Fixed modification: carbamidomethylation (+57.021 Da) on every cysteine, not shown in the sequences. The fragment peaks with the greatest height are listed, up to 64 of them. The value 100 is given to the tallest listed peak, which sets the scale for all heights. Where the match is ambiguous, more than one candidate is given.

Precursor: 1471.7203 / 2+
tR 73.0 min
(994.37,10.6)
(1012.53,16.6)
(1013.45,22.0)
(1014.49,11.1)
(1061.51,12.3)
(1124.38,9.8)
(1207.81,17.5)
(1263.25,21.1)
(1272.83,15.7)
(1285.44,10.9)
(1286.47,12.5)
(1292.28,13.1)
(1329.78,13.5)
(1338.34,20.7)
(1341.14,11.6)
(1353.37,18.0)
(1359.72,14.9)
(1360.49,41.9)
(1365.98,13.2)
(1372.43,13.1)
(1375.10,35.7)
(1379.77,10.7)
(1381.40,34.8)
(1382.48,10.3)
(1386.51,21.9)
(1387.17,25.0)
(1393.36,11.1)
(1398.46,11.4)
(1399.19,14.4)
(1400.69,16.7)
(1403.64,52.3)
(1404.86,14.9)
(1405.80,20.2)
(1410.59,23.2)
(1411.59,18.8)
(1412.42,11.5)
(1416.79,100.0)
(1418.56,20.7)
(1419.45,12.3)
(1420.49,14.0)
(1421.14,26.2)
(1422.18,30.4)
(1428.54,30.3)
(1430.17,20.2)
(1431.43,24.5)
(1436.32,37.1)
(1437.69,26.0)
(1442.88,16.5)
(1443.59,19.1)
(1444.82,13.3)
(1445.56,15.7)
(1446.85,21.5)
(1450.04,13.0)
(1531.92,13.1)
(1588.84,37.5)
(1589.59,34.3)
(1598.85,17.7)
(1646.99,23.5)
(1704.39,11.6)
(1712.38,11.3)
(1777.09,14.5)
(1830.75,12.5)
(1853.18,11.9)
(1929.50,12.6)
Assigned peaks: no assignments
Sequence: none found

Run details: Cleaved with trypsin. These are CID spectra. Fragment tolerance: 0.5 m/z.